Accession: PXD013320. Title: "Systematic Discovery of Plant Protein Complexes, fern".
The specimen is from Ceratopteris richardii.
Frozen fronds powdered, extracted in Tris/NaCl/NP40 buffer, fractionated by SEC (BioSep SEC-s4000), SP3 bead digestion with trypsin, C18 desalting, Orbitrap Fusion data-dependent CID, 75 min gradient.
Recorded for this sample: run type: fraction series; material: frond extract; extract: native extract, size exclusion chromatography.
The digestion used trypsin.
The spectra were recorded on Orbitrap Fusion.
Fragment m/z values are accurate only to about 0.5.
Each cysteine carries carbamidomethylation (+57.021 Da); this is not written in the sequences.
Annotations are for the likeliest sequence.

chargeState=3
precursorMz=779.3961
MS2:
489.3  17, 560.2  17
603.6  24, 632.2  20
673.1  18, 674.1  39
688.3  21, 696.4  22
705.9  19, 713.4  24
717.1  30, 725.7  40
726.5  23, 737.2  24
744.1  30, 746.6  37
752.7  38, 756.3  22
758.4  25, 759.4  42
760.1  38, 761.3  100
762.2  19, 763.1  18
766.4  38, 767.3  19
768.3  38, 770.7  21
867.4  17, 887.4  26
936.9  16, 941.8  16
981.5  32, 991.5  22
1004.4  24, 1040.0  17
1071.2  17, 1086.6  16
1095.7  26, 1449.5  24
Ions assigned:
* 489.3 = y4
* 991.5 = y8
* 725.7 = y12^2+
* 1040.0 = y17^2+
* 759.4 = b6
* 887.4 = b7
* 867.4 = b14^2+
* 1095.7 = b18^2+
* 1086.6 = b18-H2O^2+
Candidate sequences: {"TRPYLQQPDFVQM(ox)LNDVQK": 0.99}
Modified residues: oxidation on M13
Formula: C103H162N28O32S
Calculated mass: 2335.1631 Da
Precursor mass error: +1.5 ppm
Cleavages seen: 7 of 18
Residues the ladder does not order: T1-R2, P3-Q6, P8-V11, Q12-L14, D16-Q18